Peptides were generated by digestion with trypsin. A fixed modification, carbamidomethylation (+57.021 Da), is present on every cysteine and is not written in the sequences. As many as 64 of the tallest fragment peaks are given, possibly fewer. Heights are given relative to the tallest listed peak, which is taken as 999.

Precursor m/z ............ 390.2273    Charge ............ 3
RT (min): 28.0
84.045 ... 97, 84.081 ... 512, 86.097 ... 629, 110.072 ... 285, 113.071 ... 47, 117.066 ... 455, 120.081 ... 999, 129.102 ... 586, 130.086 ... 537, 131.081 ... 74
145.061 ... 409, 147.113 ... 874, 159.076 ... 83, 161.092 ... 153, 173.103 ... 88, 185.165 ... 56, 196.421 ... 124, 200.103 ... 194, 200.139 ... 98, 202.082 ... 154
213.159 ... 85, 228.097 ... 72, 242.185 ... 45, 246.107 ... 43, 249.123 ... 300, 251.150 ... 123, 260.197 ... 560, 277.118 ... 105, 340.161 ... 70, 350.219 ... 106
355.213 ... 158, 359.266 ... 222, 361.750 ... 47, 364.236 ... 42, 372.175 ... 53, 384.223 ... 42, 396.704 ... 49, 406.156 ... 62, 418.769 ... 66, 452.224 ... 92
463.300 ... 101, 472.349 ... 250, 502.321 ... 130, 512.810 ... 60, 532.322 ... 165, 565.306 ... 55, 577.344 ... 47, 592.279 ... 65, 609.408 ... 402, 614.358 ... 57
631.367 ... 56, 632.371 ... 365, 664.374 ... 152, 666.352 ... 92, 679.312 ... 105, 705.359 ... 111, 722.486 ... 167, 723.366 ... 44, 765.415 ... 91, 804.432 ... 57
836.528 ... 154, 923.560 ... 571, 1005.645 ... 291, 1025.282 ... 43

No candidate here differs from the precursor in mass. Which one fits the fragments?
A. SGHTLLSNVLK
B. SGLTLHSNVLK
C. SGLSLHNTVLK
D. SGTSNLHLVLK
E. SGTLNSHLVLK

Result: D, SGTSNLHLVLK.

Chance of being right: 99%
Ions assigned:
mz,ion
84.081,immonium K-NH3
86.097,immonium L/I
110.072,immonium H
117.066,a2
129.102,y1-H2O
130.086,y1-NH3
131.081,int(GT-CO)
145.061,b2
147.113,y1
159.076,int(GT)
185.165,int(LV-CO)
202.082,int(SN)
213.159,int(LV)
228.097,b3-H2O
242.185,y2-H2O
246.107,b3
251.150,int(LH)
260.197,y2
340.161,b7-H2O^2
350.219,int(HLV)
359.266,y3
361.750,y6^2
364.236,int(LHL)
384.223,prec-H2O^3
396.704,b8-H2O^2
418.769,y7^2
452.224,int(SNLH)
463.300,int(LHLV)
472.349,y4
512.810,y9^2
532.322,y10-H2O^2
609.408,y5
679.312,b7-H2O
722.486,y6
836.528,y7
923.560,y8